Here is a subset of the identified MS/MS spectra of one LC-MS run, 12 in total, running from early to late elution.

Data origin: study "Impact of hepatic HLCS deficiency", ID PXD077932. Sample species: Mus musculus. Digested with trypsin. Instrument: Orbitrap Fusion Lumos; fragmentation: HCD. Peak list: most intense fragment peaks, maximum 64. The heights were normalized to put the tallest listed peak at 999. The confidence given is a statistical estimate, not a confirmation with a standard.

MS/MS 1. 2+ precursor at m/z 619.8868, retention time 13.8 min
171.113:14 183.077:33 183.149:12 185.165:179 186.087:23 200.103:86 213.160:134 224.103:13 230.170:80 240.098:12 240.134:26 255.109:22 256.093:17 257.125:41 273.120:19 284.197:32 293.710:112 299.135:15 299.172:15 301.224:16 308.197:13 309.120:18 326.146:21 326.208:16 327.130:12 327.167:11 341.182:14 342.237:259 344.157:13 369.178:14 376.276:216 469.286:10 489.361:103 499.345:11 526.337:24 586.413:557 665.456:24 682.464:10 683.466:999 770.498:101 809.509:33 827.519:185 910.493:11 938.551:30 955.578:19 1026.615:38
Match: LVAQGSPPLK(+229.16)
Match confidence: 99%
Protein: Peroxisomal bifunctional enzyme (Ehhadh, Q9DBM2) | Protein's organism: Mus musculus
Marked peaks: VA internal (171.113), a2 (185.165), QG internal (186.087), AQ internal (200.103), b2 (213.160), whole tag (230.170), QGS-H2O internal (255.109), AQG internal (257.125), QGS internal (273.120), b3 (284.197), VAQ internal (299.172), PPL internal (308.197), AQGS internal (344.157), y1 (376.276), y7-H2O(2+) (469.286), y2 (489.361), y3 (586.413), y4-H2O (665.456), y4 (683.466), y5 (770.498), y6-H2O (809.509), y6 (827.519), y7-NH3 (938.551), y7 (955.578), y8 (1026.615)

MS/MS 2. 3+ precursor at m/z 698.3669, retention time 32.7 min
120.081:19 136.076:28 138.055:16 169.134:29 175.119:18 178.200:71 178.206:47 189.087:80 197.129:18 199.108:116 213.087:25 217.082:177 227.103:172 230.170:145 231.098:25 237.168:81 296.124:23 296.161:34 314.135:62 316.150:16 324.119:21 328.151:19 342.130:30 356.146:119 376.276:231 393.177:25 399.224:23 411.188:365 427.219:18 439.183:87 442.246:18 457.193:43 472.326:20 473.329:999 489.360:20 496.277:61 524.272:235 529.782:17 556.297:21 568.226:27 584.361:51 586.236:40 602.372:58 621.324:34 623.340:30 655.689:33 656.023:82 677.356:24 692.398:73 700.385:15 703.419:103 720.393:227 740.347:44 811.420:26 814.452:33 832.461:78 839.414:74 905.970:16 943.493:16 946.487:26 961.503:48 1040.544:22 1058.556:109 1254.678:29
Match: SEVPPTDIPVPEETEPK(+229.16)
Match confidence: 99%
Marked peaks: VP-CO internal (169.134), a2 (189.087), VP internal (197.129), PT internal (199.108), ET-H2O internal (213.087), b2 (217.082), PE internal (227.103), whole tag (230.170), ET internal (231.098), y2(2+) (237.168), PTD-H2O internal (296.124), PPT internal (296.161), PTD internal (314.135), b3 (316.150), TEP internal (328.151), PEE internal (356.146), y1 (376.276), PPTD internal (411.188), PTDI internal (427.219), PEET internal (457.193), y2 (473.329), PPTDI internal (524.272), y7(2+) (529.782), y3-H2O (584.361), PEETE internal (586.236), y3 (602.372), PPTDIP internal (621.324), PTDIPV internal (623.340), y4 (703.419), a8 (811.420), y5-H2O (814.452), y5 (832.461), b8 (839.414), y6-H2O (943.493), y6 (961.503), y7-H2O (1040.544), y7 (1058.556), y9 (1254.678)

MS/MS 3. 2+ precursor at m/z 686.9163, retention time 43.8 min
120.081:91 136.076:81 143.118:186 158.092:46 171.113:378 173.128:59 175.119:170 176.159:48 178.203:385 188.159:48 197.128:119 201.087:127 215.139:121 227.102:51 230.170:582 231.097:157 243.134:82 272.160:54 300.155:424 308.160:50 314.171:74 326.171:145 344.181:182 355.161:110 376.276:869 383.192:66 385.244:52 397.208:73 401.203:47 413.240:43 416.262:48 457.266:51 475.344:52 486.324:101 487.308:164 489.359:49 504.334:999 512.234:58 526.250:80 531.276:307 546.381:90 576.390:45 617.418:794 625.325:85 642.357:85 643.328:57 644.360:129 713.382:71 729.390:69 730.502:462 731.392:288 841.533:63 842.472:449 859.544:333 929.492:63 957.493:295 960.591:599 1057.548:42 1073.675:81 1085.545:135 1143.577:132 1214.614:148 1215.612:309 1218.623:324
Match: VAEITELIQK(+229.16)
Match confidence: 99%
Protein: Exosome complex component RRP45 (Exosc9, Q9JHI7) | Protein's organism: Mus musculus
Marked peaks: a2 (143.118), b2 (171.113), IT-H2O internal (197.128), AE internal (201.087), IT internal (215.139), whole tag (230.170), TE internal (231.097), EI internal (243.134), a3 (272.160), b3 (300.155), AEI internal (314.171), EIT-H2O internal (326.171), EIT internal (344.181), y1 (376.276), a4 (385.244), b4 (413.240), ITEL internal (457.266), y2-H2O (486.324), y2-NH3 (487.308), y2 (504.334), y3 (617.418), b6-H2O (625.325), b6 (643.328), y4 (730.502), y5-H2O (841.533), y5 (859.544), y6 (960.591), y7 (1073.675)

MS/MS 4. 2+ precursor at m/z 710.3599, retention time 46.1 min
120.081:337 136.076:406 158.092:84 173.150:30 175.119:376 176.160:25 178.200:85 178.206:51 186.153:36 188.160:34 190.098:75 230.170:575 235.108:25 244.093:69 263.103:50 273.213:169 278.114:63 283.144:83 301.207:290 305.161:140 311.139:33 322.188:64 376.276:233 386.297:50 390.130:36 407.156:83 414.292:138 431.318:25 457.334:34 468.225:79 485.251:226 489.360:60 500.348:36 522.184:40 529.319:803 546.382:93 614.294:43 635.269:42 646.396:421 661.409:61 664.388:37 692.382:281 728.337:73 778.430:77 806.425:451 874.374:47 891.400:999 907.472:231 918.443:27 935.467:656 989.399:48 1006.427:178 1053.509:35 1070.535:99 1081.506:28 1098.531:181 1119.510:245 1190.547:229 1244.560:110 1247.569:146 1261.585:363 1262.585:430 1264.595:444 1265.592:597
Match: (+229.16)-ALDYNEYFR
Match confidence: 99%
Protein: Hypoxanthine-guanine phosphoribosyltransferase (Hprt1, P00493) | Protein's organism: Mus musculus | Termini: one end was not made by the enzyme
Marked peaks: imm(F) (120.081), imm(Y) (136.076), y1-NH3 (158.092), y1 (175.119), whole tag (230.170), NE internal (244.093), a1 (273.213), YN internal (278.114), YF-CO internal (283.144), b1 (301.207), y2-NH3 (305.161), YF internal (311.139), y2 (322.188), a2 (386.297), YNE internal (407.156), b2 (414.292), y3-NH3 (468.225), y3 (485.251), DYNE internal (522.184), b3 (529.319), y4 (614.294), a4 (664.388), b4 (692.382), y5 (728.337), a5 (778.430), b5 (806.425), y6-NH3 (874.374), y6 (891.400), a6 (907.472), b6-NH3 (918.443), b6 (935.467), y7-NH3 (989.399), y7 (1006.427), a7 (1070.535), b7-NH3 (1081.506), b7 (1098.531), y8 (1119.510)

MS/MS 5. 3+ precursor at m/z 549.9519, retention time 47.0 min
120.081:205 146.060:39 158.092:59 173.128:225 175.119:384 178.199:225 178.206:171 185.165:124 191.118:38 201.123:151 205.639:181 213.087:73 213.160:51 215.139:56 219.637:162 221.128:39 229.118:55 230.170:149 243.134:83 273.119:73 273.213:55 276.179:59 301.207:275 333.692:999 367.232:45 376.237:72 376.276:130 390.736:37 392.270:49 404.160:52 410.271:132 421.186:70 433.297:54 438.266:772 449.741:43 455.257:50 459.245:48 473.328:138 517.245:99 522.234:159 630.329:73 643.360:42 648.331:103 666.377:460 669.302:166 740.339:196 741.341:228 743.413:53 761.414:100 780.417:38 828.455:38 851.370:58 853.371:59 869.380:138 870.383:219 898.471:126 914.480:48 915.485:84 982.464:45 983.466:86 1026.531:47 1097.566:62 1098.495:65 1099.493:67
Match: (+229.16)-AHLDIEAFTMDR
Match confidence: 99%
Protein: Argininosuccinate synthase (Ass1, P16460) | Protein's organism: Mus musculus | Termini: one end was not made by the enzyme
Marked peaks: imm(F) (120.081), y1-NH3 (158.092), y1 (175.119), LD-CO internal (201.123), IE-CO internal (215.139), b2(2+) (219.637), LD internal (229.118), whole tag (230.170), IE internal (243.134), y2-NH3 (273.119), a1 (273.213), b3(2+) (276.179), b1 (301.207), b4(2+) (333.692), y3-NH3 (404.160), a2 (410.271), y3 (421.186), b2 (438.266), y4 (522.234), b4 (666.377), y5 (669.302), y6 (740.339), y7-H2O (851.370), y7 (869.380), y8 (982.464)

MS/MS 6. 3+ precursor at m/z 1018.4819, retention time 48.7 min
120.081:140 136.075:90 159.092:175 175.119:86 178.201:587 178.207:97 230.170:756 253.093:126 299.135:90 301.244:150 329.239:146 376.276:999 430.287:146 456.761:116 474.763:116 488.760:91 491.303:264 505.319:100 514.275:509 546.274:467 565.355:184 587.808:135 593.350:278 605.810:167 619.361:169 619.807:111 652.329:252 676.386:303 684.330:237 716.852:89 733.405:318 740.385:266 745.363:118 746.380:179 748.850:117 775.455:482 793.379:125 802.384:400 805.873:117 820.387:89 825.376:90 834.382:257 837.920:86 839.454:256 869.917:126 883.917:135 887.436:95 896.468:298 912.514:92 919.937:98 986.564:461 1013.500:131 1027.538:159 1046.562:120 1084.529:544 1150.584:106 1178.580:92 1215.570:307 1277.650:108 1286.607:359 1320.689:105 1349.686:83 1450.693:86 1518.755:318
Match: (+229.16)-VTYM(+15.99)VHDFEEGGGVAMGMYNQDK(+229.16) at M+1
Match confidence: 99%
Protein: Isocitrate dehydrogenase [NADP] cytoplasmic (Idh1, O88844) | Protein's organism: Mus musculus
Marked peaks: imm(F) (120.081), imm(Y) (136.075), whole tag (230.170), HD internal (253.093), a1 (301.244), b1 (329.239), y1 (376.276), b2 (430.287), b6(2+) (488.760), y2 (491.303), b7(2+) (546.274), a3 (565.355), b3 (593.350), y3 (619.361), b8(2+) (619.807), b4-CH4SO (676.386), b9(2+) (684.330), y4 (733.405), b4 (740.385), b10(2+) (748.850), b5-CH4SO (775.455), b12(2+) (805.873), b13-H2O(2+) (825.376), b13(2+) (834.382), b5 (839.454), b14(2+) (883.917), y5 (896.468), b6-CH4SO (912.514), b7-CH4SO (1027.538), y7 (1084.529), y8 (1215.570), y9 (1286.607)

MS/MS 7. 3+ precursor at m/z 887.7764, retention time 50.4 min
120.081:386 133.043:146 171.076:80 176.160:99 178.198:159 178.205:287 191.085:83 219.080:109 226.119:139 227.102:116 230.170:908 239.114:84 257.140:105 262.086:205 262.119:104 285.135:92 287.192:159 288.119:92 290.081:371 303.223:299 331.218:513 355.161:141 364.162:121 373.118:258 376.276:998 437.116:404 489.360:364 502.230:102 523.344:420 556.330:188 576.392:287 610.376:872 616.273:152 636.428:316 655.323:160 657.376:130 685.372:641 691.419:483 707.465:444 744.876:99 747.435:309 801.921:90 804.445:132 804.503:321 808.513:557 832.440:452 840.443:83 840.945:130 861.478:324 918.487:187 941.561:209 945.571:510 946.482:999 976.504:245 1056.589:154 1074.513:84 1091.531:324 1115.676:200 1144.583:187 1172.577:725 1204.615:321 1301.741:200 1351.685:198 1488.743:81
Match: (+229.16)-TPQEFNPEHFLDDNHSFK(+229.16) at M+1
Match confidence: 99%
Protein: Cytochrome P450 2F2 (Cyp2f2, P33267) | Protein's organism: Mus musculus
Marked peaks: imm(F) (120.081), PQ internal (226.119), PE internal (227.102), whole tag (230.170), HF-CO internal (257.140), FN internal (262.119), HF internal (285.135), a1 (303.223), b1 (331.218), PQE internal (355.161), PEH internal (364.162), y1 (376.276), PQEF internal (502.230), y2 (523.344), b3 (556.330), y3 (610.376), PQEFN internal (616.273), b9(2+) (655.323), a4 (657.376), b4 (685.372), y10(2+) (744.876), y4 (747.435), a5 (804.445), b5 (832.440), y5 (861.478), a6 (918.487), b6 (946.482), y6 (976.504), y7-NH3 (1074.513), y7 (1091.531), a8 (1144.583), b8 (1172.577), y8 (1204.615), y9 (1351.685), y10 (1488.743)

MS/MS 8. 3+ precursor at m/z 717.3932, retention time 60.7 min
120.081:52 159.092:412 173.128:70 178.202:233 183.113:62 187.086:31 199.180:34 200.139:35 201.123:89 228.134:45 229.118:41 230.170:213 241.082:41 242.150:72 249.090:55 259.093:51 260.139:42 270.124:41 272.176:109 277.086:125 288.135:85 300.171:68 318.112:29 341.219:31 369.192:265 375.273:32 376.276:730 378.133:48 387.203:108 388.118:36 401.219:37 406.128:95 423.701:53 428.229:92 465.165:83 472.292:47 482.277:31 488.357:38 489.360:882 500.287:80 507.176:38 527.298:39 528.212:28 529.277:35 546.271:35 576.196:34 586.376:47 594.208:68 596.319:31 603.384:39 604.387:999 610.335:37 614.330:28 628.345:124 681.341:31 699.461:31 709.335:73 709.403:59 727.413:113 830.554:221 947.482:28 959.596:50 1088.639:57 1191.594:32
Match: VTWIQVSTM(+15.99)EELLDLK(+229.16)
Match confidence: 99%
Protein: Xanthine dehydrogenase/oxidase (Xdh, Q00519) | Protein's organism: Mus musculus
Marked peaks: imm(W) (159.092), a2 (173.128), b2-H2O (183.113), QV-CO internal (200.139), b2 (201.123), QV internal (228.134), LD internal (229.118), whole tag (230.170), EE-H2O internal (241.082), IQ internal (242.150), TM(+15.99) internal (249.090), EE internal (259.093), TW-CO internal (260.139), TW-H2O internal (270.124), WI-CO internal (272.176), M(+15.99)E internal (277.086), TW internal (288.135), WI internal (300.171), IQV internal (341.219), b3-H2O (369.192), y1 (376.276), TM(+15.99)E internal (378.133), b3 (387.203), M(+15.99)EE-H2O internal (388.118), TWI internal (401.219), M(+15.99)EE internal (406.128), WIQ internal (428.229), STM(+15.99)E internal (465.165), a4 (472.292), b4-H2O (482.277), y2 (489.360), b4 (500.287), TM(+15.99)EE internal (507.176), WIQV internal (527.298), TWIQ internal (529.277), y3-H2O (586.376), y3 (604.387), b5-H2O (610.335), b5 (628.345), y4-H2O (699.461), b6-H2O (709.403), b6 (727.413), y5 (830.554), y6 (959.596), y7 (1088.639)

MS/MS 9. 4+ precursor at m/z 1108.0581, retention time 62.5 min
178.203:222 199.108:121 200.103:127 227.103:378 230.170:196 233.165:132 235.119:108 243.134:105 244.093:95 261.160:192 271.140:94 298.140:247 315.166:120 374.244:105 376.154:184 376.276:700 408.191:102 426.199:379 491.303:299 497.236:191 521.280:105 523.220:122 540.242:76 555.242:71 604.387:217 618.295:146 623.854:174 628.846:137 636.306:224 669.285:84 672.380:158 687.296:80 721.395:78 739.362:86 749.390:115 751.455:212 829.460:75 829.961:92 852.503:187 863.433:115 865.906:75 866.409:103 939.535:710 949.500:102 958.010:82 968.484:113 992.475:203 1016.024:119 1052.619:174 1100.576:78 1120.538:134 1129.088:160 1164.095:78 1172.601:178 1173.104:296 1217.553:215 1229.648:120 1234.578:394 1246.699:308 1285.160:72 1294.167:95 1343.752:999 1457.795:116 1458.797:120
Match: IFLM(+15.99)DLNEQNPEAQALEISGGLDQESLNPHGISTFIDK(+229.16)
Match confidence: 99%
Protein: Serum paraoxonase/lactonase 3 (Pon3, Q62087) | Protein's organism: Mus musculus
Marked peaks: PE-CO internal (199.108), AQ internal (200.103), PE internal (227.103), whole tag (230.170), a2 (233.165), PH internal (235.119), LE internal (243.134), NE internal (244.093), b2 (261.160), AQA internal (271.140), PEA internal (298.140), SLN internal (315.166), b3 (374.244), LM(+15.99)D internal (376.154), y1 (376.276), PEAQ internal (426.199), y2 (491.303), PEAQA internal (497.236), b4 (521.280), FLM(+15.99)D internal (523.220), y3 (604.387), b5-H2O (618.295), y9(2+) (623.854), b5 (636.306), y10(2+) (672.380), a6 (721.395), b6 (749.390), y4 (751.455), y13(2+) (829.460), y13(2+) M+1 (829.961), y5 (852.503), b7 (863.433), y6 (939.535), y15-NH3(2+) (949.500), y15(2+) (958.010), b8 (992.475), y7 (1052.619), y18(2+) (1100.576), b9 (1120.538), y19(2+) (1129.088), y20-NH3(2+) (1164.095), y20(2+) (1172.601), y20(2+) M+1 (1173.104), b10-NH3 (1217.553), b10 (1234.578), y9 (1246.699), y22-NH3(2+) (1285.160), y10 (1343.752), y11 (1457.795), y11 M+1 (1458.797)

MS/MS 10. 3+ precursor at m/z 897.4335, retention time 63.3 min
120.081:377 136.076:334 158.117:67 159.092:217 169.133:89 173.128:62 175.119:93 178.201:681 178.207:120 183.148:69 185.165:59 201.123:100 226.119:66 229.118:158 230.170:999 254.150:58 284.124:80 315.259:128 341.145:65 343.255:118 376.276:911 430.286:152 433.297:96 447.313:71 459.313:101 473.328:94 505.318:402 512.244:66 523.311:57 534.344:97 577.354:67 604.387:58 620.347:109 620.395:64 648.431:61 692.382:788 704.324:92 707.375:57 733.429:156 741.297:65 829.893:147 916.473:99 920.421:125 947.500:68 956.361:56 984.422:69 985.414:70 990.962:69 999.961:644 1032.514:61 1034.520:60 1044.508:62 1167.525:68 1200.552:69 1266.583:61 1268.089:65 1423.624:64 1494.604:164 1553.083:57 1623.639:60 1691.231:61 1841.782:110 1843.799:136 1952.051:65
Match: (+229.16)-ISFDPQDTFESEFYLDEK(+229.16) plus a sodium ion in place of a proton (+21.982 Da), site not determined
Match confidence: 90%
Marked peaks: imm(F) (120.081), imm(Y) (136.076), LD-CO internal (201.123), PQ internal (226.119), LD internal (229.118), whole tag (230.170), a1 (315.259), DPQ internal (341.145), b1 (343.255), y1 (376.276), b2 (430.286), y2 (505.318), b3 (577.354), y3 (620.347), b4 (692.382), y4 (733.429), y11(2+) (829.893), y14-H2O(2+) (990.962), y14(2+) (999.961), b7 (1032.514)

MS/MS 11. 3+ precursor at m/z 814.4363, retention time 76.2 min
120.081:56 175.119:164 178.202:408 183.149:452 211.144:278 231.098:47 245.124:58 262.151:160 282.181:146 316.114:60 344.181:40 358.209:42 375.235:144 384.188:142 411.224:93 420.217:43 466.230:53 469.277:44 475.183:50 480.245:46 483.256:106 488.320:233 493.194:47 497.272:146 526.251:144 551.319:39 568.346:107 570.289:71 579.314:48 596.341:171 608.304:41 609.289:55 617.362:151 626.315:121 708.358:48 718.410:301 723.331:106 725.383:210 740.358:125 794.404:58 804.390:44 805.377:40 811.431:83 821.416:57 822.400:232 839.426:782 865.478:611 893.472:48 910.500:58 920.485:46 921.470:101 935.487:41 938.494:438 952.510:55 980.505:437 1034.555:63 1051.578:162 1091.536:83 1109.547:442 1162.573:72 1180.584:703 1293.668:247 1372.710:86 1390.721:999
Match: VPTANLENVLPLAEDFTEILSR
Match confidence: 99%
Protein: Vitamin D-binding protein (Gc, P21614) | Protein's organism: Mus musculus
Marked peaks: imm(F) (120.081), y1 (175.119), LP-CO internal (183.149), LP internal (211.144), TE internal (231.098), y2-NH3 (245.124), y2 (262.151), PLA internal (282.181), AED internal (316.114), TEI internal (344.181), y3-NH3 (358.209), y3 (375.235), PTAN internal (384.188), PLAE internal (411.224), b5-NH3 (466.230), b5 (483.256), y4 (488.320), EDFT internal (493.194), PTANL internal (497.272), PLAED internal (526.251), a6 (568.346), b6-NH3 (579.314), b6 (596.341), y5 (617.362), PTANLE internal (626.315), b7-NH3 (708.358), y6 (718.410), b7 (725.383), a8 (811.431), b8-H2O (821.416), b8-NH3 (822.400), b8 (839.426), y7 (865.478), a9 (910.500), b9-H2O (920.485), b9-NH3 (921.470), b9 (938.494), y8 (980.505), b10-NH3 (1034.555), b10 (1051.578), y9-H2O (1091.536), y9 (1109.547), y10-H2O (1162.573), y10 (1180.584), y11 (1293.668), y12-H2O (1372.710), y12 (1390.721)

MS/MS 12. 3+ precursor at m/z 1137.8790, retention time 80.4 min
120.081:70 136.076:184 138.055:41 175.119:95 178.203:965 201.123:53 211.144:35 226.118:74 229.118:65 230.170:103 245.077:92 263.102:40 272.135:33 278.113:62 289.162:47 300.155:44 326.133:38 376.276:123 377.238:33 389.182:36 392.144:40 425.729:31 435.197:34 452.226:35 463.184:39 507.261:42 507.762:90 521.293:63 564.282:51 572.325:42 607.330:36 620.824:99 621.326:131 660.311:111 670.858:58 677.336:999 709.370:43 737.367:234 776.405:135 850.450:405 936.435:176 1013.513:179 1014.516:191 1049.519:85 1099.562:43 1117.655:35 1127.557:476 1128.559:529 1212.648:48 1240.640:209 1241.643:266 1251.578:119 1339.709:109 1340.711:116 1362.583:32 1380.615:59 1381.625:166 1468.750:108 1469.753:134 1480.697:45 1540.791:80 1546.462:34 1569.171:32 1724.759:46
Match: (+229.16)-FGSSEIYNIVEAFDEVEDSLC(+57.02)VPQYNR at M+2
Match confidence: 99%
Protein: Acetoacetyl-CoA synthetase (Aacs, Q9D2R0) | Protein's organism: Mus musculus
Marked peaks: imm(F) (120.081), imm(Y) (136.076), y1 (175.119), SL internal (201.123), PQ internal (226.118), VE internal (229.118), whole tag (230.170), DE internal (245.077), FD internal (263.102), y2-NH3 (272.135), YN internal (278.113), y2 (289.162), VEA internal (300.155), b1 (377.238), PQY internal (389.182), FDE internal (392.144), y3-NH3 (435.197), y3 (452.226), EAFD internal (463.184), b3 (521.293), y5-NH3 (660.311), y5 (677.336), a5 (709.370), b5 (737.367), y6 (776.405), b6 (850.450), y7 (936.435), b7 (1013.513), b7 M+1 (1014.516), y8 (1049.519), a8 (1099.562), b8 (1127.557), b8 M+1 (1128.559), a9 (1212.648), b9 (1240.640), b9 M+1 (1241.643), y10 (1251.578), b10 (1339.709), b10 M+1 (1340.711), y11 (1380.615), y11 M+1 (1381.625), b11 (1468.750), b11 M+1 (1469.753)